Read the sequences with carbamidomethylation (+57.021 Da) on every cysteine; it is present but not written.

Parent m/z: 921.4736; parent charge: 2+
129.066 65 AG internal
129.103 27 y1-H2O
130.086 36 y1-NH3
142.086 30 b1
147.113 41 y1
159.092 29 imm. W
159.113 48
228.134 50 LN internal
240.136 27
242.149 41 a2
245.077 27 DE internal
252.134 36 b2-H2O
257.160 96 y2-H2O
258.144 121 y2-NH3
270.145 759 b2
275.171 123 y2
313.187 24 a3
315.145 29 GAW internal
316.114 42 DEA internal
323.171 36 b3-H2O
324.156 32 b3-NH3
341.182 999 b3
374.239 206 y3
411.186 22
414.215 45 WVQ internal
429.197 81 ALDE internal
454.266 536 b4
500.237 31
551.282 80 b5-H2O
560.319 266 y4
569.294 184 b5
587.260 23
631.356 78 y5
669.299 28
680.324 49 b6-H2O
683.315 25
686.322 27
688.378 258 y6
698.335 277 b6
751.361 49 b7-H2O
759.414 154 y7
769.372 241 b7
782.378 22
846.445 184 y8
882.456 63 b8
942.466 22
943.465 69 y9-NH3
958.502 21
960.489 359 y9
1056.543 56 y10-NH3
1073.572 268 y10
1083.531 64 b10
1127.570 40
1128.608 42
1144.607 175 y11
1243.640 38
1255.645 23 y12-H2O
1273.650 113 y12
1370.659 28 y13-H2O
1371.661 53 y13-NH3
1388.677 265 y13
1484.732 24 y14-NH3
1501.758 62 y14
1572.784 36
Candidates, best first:
1. [Formyl]-IQALDEALNSAGAWVQK: 85%
Elemental formula: C81H128N22O27
Calculated mass: 1840.9319 Da
Error: +0.4 ppm
Matched intensity: 94%
Backbone bonds with an ion: 16 of 16
Organism: Segatella baroniae

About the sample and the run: The sample material stems from Segatella baroniae B14. Sample details: strain: B14; material: cells; medium: M2-B. The enzyme used for digestion was trypsin. Recorded with HCD fragmentation (instrument: Q Exactive HF).